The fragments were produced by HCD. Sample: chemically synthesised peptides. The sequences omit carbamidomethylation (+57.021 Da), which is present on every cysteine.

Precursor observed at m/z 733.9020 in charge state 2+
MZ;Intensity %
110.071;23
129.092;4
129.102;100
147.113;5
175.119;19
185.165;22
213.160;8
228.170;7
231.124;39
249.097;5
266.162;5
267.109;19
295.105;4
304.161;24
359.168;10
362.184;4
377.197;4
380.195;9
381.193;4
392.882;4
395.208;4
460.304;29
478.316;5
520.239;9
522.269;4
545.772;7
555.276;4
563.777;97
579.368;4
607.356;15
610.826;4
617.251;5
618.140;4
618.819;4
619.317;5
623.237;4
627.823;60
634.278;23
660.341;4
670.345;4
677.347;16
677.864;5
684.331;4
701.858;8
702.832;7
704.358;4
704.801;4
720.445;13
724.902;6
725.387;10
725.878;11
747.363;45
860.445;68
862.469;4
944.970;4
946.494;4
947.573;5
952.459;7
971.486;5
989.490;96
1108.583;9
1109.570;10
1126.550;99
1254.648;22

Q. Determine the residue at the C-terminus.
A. R, arginine.

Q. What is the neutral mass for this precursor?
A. With 1.00728 as the proton mass, (m/z − 1.00728) × 2 = 1465.789 Da.

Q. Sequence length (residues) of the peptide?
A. 12 residues.

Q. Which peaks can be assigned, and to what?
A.
| m/z | ion |
|---|---|
| 175.119 | y1 +R |
| 304.161 | y2 +E |
| 520.239 | y4 +SE |
| 634.278 | y5 +N |
| 747.363 | y6 +I |
| 860.445 | y7 +I |
| 989.490 | y8 +E |
| 1126.550 | y9 +H |
| 563.777 | y9^2 |
| 1254.648 | y10 +K |
| 627.823 | y10^2 |
| 213.160 | b2 +LV |
| 478.316 | b4 +KH |
| 607.356 | b5 +E |
| 720.445 | b6 +I |
| 947.573 | b8 +IN |
| 617.251 | y5-NH3 |
| 971.486 | y8-H2O |
| 618.819 | y10-H2O^2 |
| 619.317 | y10-NH3^2 |
| 460.304 | b4-H2O |
| 185.165 | a2 |
| 724.902 | p-H2O^2 |
| 725.387 | p-NH3^2 |
| 228.170 | int. VK |
| 249.097 | int. HE-H2O |
| 266.162 | int. KH |
| 267.109 | int. HE |
| 362.184 | int. HEI-H2O |
| 380.195 | int. HEI |
| 110.071 | immonium H |

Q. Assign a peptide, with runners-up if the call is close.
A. LVKHEIINSEER (secure, 99%)

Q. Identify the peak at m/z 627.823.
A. The signal at m/z 627.823 is annotated y10^2: the last 10 residues (KHEIINSEER), charge 2+.

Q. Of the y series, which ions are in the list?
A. y1, y2, y4, y5, y6, y7, y8, y9 and y10.